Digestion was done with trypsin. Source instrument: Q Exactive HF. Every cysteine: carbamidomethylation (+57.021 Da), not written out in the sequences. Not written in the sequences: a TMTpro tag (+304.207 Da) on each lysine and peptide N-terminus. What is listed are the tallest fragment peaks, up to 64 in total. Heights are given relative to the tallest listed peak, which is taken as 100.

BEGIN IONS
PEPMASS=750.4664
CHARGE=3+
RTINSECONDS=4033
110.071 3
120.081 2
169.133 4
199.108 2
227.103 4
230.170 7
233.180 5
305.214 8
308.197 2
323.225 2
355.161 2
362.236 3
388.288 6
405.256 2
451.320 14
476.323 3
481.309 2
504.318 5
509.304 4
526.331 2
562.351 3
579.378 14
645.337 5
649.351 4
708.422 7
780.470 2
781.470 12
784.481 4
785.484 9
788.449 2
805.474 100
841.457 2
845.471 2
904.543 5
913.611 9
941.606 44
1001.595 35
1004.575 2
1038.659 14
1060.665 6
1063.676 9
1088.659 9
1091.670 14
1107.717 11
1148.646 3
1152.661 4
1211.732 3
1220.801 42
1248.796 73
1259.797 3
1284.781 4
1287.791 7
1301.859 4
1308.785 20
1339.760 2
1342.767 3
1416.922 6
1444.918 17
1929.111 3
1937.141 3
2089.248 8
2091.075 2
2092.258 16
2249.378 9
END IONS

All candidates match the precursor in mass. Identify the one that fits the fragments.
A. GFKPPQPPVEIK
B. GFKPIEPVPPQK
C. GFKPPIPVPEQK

GFKPPIPVPEQK, option C. b and y ions matched to peaks: 7 for A, 8 for B and 14 for C.

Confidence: 99%
Peak annotations:
- 805.474: y4
- 1248.796: b6
- 941.606: b3
- 1220.801: a6
- 1001.595: y6
- 1308.785: y9
- 1444.918: b8
- 451.320: y1
- 579.378: y2
- 1038.659: b4
- 2249.378: precursor
- 913.611: a3
- 305.214: intact tag
- 708.422: y3
- 1416.922: a8
- 904.543: y5
- 504.318: int(PPIPV)
- 509.304: b2
- 227.103: int(PE)
- 562.351: y2-NH3
- 362.236: b1
- 1211.732: y8
- 308.197: int(PPI)
- 355.161: int(PEQ)
- 481.309: a2
- 199.108: int(PE-CO)
- 788.449: y4-NH3
- 120.081: F immonium